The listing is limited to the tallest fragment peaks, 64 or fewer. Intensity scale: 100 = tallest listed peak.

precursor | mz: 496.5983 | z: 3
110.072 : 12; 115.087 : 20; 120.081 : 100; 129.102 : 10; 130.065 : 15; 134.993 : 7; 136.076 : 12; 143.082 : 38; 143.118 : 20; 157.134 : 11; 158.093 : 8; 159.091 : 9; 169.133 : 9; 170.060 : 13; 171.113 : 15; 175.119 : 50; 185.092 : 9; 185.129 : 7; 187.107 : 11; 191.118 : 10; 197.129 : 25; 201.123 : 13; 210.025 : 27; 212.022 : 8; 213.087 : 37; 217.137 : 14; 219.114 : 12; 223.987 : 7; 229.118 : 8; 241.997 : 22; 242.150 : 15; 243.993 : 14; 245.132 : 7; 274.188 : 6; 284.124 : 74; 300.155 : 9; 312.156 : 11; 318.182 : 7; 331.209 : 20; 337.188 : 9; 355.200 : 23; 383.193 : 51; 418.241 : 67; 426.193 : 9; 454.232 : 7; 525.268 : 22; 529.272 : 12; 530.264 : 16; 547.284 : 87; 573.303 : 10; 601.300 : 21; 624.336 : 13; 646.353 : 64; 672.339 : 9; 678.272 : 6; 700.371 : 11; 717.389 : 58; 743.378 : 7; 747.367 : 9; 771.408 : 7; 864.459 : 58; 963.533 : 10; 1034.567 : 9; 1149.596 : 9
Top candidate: AAVPDAVFAVESGVR
ID confidence: confident, 99%
Chemical formula: C66H106N18O21
Error: -3.3 ppm
Intensity explained: 77%
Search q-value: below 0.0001
Species: Frankia alni
Peak annotations:
  175.119 y1 +R
  274.188 y2 +V
  331.209 y3 +G
  418.241 y4 +S
  547.284 y5 +E
  646.353 y6 +V
  717.389 y7 +A
  864.459 y8 +F
  963.533 y9 +V
  1034.567 y10 +A
  1149.596 y11 +D
  143.082 b2 +AA
  242.150 b3 +V
  454.232 b5 +PD
  525.268 b6 +A
  624.336 b7 +V
  771.408 b8 +F
  158.093 y1-NH3
  529.272 y5-H2O
  115.087 a2
  143.118 AV-CO internal
  169.133 VP-CO internal
  171.113 AV internal
  185.092 PD-CO internal
  191.118 FA-CO internal
  197.129 VP internal
  201.123 VE-CO internal
  213.087 PD internal
  219.114 FA internal
  229.118 VE internal
  284.124 PDA internal
  300.155 AVE internal
  312.156 VPD internal
  318.182 AVF internal
  383.193 AVPD internal
  530.264 PDAVF internal
  601.300 PDAVFA internal
  120.081 immonium F

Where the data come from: The analysed material came from Frankia alni ACN14a. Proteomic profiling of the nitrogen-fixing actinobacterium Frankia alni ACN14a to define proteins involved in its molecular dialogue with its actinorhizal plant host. The sample: strain: ACN14a. The proteins were cleaved with trypsin. Which instrument? Q Exactive.